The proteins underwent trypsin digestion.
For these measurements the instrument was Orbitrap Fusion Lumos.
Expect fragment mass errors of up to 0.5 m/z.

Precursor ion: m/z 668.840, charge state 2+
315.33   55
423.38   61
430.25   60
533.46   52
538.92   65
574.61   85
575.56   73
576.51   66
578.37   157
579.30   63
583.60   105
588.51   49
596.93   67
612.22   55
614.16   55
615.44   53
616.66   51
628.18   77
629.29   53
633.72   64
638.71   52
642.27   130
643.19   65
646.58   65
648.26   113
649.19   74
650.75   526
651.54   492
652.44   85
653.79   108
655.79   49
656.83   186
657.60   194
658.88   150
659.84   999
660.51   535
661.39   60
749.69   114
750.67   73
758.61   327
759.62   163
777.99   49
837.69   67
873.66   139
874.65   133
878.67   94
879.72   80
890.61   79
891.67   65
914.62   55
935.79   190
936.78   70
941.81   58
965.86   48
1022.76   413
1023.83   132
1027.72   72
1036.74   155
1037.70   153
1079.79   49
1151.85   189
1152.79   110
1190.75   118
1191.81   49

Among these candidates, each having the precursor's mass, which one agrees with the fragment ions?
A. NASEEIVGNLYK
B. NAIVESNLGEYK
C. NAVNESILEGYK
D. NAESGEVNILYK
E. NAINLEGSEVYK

Candidate D: NAESGEVNILYK.

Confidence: 99%
Fragment assignments: y3 = 423.38, y5 = 650.75, y6 = 749.69, y7 = 878.67, y8 = 935.79, y9 = 1022.76, y10 = 1151.85, y11^2+ = 612.22, b3 = 315.33, b6 = 588.51, b9 = 914.62, b10 = 1027.72, b11 = 1190.75, precursor-H2O^2+ = 659.84, y8 iso1 = 936.78, y9 iso1 = 1023.83, y10 iso1 = 1152.79, b11 iso1 = 1191.81